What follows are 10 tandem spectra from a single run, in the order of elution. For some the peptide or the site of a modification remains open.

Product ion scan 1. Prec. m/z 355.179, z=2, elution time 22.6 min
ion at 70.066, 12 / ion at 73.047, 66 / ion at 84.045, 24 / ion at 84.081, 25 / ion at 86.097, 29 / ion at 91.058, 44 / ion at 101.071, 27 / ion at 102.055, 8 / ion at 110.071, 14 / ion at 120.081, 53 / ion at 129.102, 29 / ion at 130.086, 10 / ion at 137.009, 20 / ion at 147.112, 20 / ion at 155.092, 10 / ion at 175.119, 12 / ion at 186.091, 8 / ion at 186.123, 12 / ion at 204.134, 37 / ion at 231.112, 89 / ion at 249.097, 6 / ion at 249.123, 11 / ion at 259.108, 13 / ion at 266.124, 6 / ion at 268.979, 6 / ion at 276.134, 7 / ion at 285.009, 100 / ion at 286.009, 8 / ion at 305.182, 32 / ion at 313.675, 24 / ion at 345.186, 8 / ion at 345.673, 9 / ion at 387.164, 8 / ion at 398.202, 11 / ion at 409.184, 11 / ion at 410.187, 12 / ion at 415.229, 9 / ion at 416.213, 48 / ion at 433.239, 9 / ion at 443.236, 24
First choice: no confident match

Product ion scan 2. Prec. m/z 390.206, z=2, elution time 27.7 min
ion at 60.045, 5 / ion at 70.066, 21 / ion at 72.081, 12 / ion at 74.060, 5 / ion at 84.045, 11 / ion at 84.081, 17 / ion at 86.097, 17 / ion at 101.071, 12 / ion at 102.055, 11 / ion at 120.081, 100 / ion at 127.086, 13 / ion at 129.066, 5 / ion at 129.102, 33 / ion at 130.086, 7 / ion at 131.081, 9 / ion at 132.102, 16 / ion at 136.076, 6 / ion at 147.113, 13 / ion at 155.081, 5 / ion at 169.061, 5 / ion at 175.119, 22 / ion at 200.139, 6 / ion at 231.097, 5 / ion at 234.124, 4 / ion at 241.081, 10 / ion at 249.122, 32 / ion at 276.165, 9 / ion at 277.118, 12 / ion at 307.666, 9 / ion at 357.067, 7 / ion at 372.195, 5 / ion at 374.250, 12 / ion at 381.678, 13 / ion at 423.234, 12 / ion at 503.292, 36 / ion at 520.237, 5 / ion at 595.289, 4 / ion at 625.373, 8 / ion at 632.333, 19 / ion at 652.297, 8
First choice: no reliable match

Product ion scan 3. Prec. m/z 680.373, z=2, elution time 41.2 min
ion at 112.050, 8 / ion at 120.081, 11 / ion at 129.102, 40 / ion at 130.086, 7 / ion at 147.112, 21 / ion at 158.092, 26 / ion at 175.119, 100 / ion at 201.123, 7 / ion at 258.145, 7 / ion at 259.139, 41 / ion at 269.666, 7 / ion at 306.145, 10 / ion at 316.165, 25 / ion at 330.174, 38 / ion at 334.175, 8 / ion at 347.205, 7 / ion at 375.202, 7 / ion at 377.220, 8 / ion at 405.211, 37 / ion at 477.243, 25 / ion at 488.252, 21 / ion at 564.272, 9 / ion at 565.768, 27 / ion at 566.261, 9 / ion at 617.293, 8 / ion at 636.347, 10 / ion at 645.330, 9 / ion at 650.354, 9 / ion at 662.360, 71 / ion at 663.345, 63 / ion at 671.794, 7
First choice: no confident match

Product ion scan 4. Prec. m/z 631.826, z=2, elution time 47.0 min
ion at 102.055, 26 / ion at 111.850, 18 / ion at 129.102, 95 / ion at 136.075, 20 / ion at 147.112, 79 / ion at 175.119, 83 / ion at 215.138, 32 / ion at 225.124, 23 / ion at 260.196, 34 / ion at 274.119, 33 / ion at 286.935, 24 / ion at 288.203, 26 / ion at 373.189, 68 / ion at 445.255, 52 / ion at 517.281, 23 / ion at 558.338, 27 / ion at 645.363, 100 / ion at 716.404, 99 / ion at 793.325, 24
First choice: not identified

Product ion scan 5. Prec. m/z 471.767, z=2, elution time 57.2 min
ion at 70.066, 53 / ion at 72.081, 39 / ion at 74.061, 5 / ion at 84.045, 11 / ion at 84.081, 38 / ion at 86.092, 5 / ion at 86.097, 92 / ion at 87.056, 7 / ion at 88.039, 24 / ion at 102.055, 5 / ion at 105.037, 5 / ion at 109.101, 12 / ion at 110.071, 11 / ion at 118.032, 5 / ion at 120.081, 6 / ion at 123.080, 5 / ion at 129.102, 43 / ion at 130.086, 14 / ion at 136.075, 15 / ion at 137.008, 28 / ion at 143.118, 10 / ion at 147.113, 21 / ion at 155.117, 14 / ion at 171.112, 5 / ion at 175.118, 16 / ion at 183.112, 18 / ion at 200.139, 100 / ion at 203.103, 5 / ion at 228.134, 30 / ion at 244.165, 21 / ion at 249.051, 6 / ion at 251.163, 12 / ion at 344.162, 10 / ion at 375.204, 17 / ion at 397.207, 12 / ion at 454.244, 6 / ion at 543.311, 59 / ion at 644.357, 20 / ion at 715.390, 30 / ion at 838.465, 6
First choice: unidentified

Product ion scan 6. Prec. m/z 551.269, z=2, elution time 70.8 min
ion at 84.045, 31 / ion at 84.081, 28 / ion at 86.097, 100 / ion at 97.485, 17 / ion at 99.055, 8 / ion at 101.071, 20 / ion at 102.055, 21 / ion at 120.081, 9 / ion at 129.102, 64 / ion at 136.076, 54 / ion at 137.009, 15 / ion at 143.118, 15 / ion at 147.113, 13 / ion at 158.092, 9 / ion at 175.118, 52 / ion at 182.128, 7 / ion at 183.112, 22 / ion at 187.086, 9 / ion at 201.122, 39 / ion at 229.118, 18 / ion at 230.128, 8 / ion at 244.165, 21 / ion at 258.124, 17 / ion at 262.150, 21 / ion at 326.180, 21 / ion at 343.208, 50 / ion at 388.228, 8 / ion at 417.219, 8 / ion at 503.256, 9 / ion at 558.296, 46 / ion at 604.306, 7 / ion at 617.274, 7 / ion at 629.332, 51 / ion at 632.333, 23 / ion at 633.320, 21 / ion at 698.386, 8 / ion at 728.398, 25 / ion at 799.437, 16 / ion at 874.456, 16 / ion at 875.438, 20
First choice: unassigned

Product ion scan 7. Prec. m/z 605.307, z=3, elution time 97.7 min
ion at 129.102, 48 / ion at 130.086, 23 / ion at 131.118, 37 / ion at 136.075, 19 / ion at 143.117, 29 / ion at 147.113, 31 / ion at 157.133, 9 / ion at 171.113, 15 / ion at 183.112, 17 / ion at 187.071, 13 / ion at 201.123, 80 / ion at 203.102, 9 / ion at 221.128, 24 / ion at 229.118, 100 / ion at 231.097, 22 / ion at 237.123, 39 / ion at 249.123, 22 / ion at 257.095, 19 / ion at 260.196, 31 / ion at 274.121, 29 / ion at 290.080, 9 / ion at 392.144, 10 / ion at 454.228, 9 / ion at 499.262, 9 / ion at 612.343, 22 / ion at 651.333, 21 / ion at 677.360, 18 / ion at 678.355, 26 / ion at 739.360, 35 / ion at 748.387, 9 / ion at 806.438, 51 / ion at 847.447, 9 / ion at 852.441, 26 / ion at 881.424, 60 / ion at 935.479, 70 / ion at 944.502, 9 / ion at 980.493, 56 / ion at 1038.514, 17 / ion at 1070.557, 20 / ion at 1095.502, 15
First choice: no peptide assigned

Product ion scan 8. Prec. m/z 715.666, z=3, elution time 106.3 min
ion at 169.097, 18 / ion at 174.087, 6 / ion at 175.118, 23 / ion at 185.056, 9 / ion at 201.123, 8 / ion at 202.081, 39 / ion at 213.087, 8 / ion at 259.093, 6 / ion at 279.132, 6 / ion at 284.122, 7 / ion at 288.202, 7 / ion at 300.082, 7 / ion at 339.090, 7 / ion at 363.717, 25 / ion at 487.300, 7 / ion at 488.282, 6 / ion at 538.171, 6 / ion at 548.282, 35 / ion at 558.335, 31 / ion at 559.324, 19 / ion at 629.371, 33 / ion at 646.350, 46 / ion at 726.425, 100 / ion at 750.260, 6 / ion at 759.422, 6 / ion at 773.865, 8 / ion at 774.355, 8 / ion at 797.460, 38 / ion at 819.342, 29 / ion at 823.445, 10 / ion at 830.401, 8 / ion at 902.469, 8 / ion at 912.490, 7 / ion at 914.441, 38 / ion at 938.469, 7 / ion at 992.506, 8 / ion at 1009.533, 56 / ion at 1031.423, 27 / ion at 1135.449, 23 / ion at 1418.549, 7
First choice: none found

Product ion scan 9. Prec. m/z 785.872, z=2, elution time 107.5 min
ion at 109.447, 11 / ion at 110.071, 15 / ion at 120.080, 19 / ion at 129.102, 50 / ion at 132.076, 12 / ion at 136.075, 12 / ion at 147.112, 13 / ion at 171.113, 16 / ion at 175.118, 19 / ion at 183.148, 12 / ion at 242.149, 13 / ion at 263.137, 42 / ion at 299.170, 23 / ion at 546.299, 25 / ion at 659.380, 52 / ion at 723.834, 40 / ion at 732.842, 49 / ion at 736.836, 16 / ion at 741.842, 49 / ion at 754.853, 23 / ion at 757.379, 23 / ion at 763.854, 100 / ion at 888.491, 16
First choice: no confident match

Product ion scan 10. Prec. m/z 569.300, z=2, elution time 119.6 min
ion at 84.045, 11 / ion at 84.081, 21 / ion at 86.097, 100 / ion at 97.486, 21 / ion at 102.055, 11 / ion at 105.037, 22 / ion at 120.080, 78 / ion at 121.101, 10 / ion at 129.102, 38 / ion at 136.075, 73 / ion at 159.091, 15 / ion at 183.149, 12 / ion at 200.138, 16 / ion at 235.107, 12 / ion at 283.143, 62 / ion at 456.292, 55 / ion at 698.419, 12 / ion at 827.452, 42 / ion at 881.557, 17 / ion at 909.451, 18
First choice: YFELEPLAR
Estimated probability: 0.70
Marked peaks:
ion at 84.045, 11 <immonium E-H2O> / ion at 84.081, 21 <?> / ion at 86.097, 100 <immonium L/I> / ion at 97.486, 21 <?> / ion at 102.055, 11 <immonium E> / ion at 105.037, 22 <?> / ion at 120.080, 78 <immonium F> / ion at 121.101, 10 <?> / ion at 129.102, 38 <?> / ion at 136.075, 73 <immonium Y> / ion at 159.091, 15 <?> / ion at 183.149, 12 <?> / ion at 200.138, 16 <?> / ion at 235.107, 12 <?> / ion at 283.143, 62 <a(2)> / ion at 456.292, 55 <y(4)> / ion at 698.419, 12 <y(6)> / ion at 827.452, 42 <y(7)> / ion at 881.557, 17 <?> / ion at 909.451, 18 <?>

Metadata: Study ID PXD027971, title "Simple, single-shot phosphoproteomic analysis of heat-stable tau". The study's record names Macaca mulatta and Rattus norvegicus. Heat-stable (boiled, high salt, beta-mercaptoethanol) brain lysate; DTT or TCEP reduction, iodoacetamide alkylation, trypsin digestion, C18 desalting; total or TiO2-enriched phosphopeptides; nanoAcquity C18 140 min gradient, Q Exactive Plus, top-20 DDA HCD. Sample conditions: material: dorsolateral prefrontal cortex; time: 19.5 years of age; age group: aged, low tau phosphorylation; extract: heat-stable fraction, total lysate (unenriched). Proteins were cut into peptides with trypsin.